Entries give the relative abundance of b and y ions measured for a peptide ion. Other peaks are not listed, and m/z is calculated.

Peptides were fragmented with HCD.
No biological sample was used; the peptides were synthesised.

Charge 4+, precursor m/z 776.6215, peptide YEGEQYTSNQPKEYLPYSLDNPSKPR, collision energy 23
175.119, 1 [y1]; 272.172, 7 [y2]; 292.679, 5 [y5++]; 293.113, 85 [b2]; 349.701, 10 [y6++]; 350.135, 14 [b3]; 400.267, 1 [y3]; 407.214, 2 [y7++]; 463.756, 1 [y8++]; 479.177, 17 [b4];
487.299, 2 [y4]; 507.272, 4 [y9++]; 584.352, 10 [y5]; 607.236, 9 [b5]; 635.335, 6 [y16+++]; 637.330, 23 [y11++]; 678.021, 1 [y17+++]; 693.872, 3 [y12++]; 698.394, 5 [y6]; 713.318, 1 [b12++];
716.036, 4 [y18+++]; 745.046, 14 [y19+++]; 775.404, 2 [y13++]; 778.729, 46 [y20+++]; 813.421, 7 [y7]; 833.083, 47 [y21+++]; 839.925, 3 [y14++]; 859.371, 3 [b14++]; 871.347, 2 [b7]; 875.770, 33 [y22+++];
915.913, 6 [b15++]; 918.784, 9 [y23+++]; 937.791, 100 [y24+++]; 952.499, 6 [y16++]; 980.805, 8 [y25+++]; 1013.537, 3 [y9]; 1167.590, 3 [y20++]; 1176.601, 1 [y10]; 1200.480, 2 [b10]; 1273.654, 5 [y11]

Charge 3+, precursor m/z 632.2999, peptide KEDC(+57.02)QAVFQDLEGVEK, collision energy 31
147.113, 84 [y1]; 258.145, 35 [b2]; 267.105, 9 [b4++]; 331.134, 24 [b5++]; 366.653, 45 [b6++]; 373.172, 9 [b3]; 432.245, 46 [y4]; 532.767, 15 [y9++]; 561.288, 37 [y5]; 661.261, 37 [b5];
674.372, 36 [y6]; 732.298, 93 [b6]; 789.399, 100 [y7]; 831.367, 95 [b7]; 917.457, 43 [y8]; 978.435, 15 [b8]; 1064.526, 64 [y9]

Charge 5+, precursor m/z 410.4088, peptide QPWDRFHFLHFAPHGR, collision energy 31
175.119, 14 [y1]; 185.103, 11 [y3++]; 232.140, 54 [y2]; 233.630, 44 [y4++]; 269.148, 7 [y5++]; 274.477, 17 [y7+++]; 312.172, 4 [y8+++]; 342.682, 6 [y6++]; 361.195, 4 [y9+++]; 369.199, 47 [y3];
411.212, 37 [y7++]; 466.252, 100 [y4]; 467.754, 3 [y8++]; 528.262, 2 [b12+++]; 537.289, 41 [y5]; 541.288, 4 [y9++]; 606.299, 10 [b14+++]; 683.352, 2 [y11++]; 684.358, 40 [y6]; 821.417, 5 [y7]

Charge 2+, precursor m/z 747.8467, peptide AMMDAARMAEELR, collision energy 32
175.119, 39 [y1]; 203.085, 15 [b2]; 288.203, 85 [y2]; 417.246, 18 [y3]; 449.152, 6 [b4]; 452.737, 3 [y7++]; 520.189, 5 [b5]; 523.774, 100 [y9++]; 546.288, 4 [y4]; 617.325, 9 [y5];
646.808, 6 [y11++]; 712.328, 3 [y12++]; 949.405, 5 [b9]; 1078.448, 32 [b10]; 1207.490, 74 [b11]; 1320.574, 15 [b12]

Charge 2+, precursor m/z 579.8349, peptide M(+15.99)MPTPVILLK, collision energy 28
147.113, 13 [y1]; 260.197, 5 [y2]; 279.083, 20 [b2]; 440.797, 13 [y8++]; 682.486, 15 [y6]; 880.587, 100 [y8]

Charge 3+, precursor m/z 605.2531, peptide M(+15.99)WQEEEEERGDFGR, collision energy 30
175.119, 8 [y1]; 232.140, 3 [y2]; 334.122, 17 [b2]; 354.183, 7 [y6++]; 379.209, 40 [y3]; 418.704, 18 [y7++]; 462.181, 8 [b3]; 483.225, 12 [y8++]; 547.747, 22 [y9++]; 551.257, 6 [y5];
612.268, 35 [y10++]; 676.789, 84 [y11++]; 707.358, 3 [y6]; 740.819, 100 [y12++]; 833.858, 32 [y13++]

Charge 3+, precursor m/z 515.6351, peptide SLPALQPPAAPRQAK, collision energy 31
147.113, 8 [y1]; 201.123, 13 [b2]; 218.150, 1 [y2]; 298.176, 1 [b3]; 300.185, 1 [y5++]; 335.703, 1 [y6++]; 369.213, 1 [b4]; 419.748, 13 [y8++]; 468.275, 100 [y9++]; 532.304, 5 [y10++];
588.846, 10 [y11++]; 599.362, 8 [y5]; 624.365, 15 [y12++]; 664.378, 2 [b13++]; 670.399, 2 [y6]; 672.891, 20 [y13++]; 741.437, 3 [y7]; 838.489, 13 [y8]; 935.542, 40 [y9]; 1063.601, 2 [y10]